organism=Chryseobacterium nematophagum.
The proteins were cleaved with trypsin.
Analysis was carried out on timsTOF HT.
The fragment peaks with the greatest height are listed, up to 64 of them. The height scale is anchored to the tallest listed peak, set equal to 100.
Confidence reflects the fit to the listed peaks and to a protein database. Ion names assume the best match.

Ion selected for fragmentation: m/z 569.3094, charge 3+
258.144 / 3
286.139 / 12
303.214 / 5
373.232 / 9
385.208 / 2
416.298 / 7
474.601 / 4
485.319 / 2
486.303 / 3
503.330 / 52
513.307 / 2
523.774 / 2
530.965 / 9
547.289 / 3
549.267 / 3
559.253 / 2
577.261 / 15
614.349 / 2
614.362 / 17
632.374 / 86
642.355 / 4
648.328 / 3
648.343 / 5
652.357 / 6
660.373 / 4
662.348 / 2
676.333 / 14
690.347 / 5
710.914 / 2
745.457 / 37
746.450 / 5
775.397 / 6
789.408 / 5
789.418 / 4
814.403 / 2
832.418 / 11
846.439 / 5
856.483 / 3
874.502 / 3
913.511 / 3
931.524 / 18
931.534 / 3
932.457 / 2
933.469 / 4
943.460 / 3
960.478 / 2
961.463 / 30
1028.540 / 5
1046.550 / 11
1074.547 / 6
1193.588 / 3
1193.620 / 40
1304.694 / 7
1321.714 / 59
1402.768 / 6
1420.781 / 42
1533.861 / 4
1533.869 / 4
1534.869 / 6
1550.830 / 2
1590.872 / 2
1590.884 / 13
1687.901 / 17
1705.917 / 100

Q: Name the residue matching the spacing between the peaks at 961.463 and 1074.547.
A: The match is leucine or isoleucine (L/I): gap 113.084, residue mass 113.084.

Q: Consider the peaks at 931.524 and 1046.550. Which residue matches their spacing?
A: Gap of 115.026 observed, consistent with residue mass 115.027 for aspartate (D).

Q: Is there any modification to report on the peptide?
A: No modification to report.

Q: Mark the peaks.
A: 303.214 [y2] | 416.298 [y3] | 503.330 [y4] | 632.374 [y5] | 745.457 [y6] | 373.232 [y6^2] | 874.502 [y7] | 931.524 [y8] | 1046.550 [y9] | 523.774 [y9^2] | 1193.620 [y10] | 1321.714 [y11] | 1420.781 [y12] | 1533.861 [y13] | 1590.884 [y14] | 530.965 [y14^3] | 286.139 [b3] | 385.208 [b4] | 513.307 [b5] | 660.373 [b6] | 775.397 [b7] | 832.418 [b8] | 961.463 [b9] | 1074.547 [b10] | 485.319 [y4-H2O] | 486.303 [y4-NH3] | 614.362 [y5-H2O] | 856.483 [y7-H2O] | 913.511 [y8-H2O] | 1028.540 [y9-H2O] | 1304.694 [y11-NH3] | 652.357 [y11-H2O^2] | 1402.768 [y12-H2O] | 642.355 [b6-H2O] | 814.403 [b8-H2O] | 943.460 [b9-H2O] | 258.144 [a3] | 933.469 [a9] | 1705.917 [precursor] | 1534.869 [y13 M+1]

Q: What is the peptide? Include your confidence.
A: DGIVKFDGELESLKR
Confidence: 99%